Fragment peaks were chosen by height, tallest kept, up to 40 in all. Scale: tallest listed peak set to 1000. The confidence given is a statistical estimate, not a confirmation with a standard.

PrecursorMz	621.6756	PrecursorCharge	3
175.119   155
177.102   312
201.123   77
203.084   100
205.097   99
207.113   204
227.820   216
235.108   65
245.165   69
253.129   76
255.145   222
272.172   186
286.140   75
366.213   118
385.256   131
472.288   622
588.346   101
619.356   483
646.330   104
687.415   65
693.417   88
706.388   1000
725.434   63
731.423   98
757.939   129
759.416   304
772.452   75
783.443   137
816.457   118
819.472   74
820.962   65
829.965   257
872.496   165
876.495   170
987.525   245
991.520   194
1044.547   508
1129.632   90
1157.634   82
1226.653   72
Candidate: GFDGRLLIDGLSFSLPR (confident, 99%)
Formula: C85H135N23O24
Explained intensity: 83%
Bond coverage: 13 of 16
Order not fixed by the main ion series: G1-F2, G4-L6
Annotated peaks: [(175.119, "y1"), (272.172, "y2"), (385.256, "y3"), (472.288, "y4"), (619.356, "y5"), (706.388, "y6"), (819.472, "y7"), (876.495, "y8"), (991.520, "y9"), (772.452, "y14++"), (829.965, "y15++"), (205.097, "b2"), (646.330, "b6"), (759.416, "b7"), (872.496, "b8"), (987.525, "b9"), (1044.547, "b10"), (1157.634, "b11"), (255.145, "y2-NH3"), (820.962, "y15-H2O++"), (1226.653, "b12-H2O"), (177.102, "a2"), (731.423, "a7"), (1129.632, "a11"), (201.123, "int. LS"), (207.113, "int. SF-CO"), (235.108, "int. SF"), (286.140, "int. IDG")]

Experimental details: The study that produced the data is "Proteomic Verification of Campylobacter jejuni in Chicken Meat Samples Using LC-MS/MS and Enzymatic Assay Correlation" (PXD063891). Bacterial colonies isolated from retail chicken meat, screened with a chromogenic hippuricase assay for Campylobacter jejuni, were analysed by shotgun proteomics to verify species identity. Isolates with both positive and negative enzymatic results were included. Experimental condition: material: bacterial colonies isolated from retail chicken meat; medium: selective agar, microaerobic, 37 °C; extract: whole-cell lysate, in-gel trypsin digest. Protease: trypsin. The instrument was Orbitrap Exploris 240.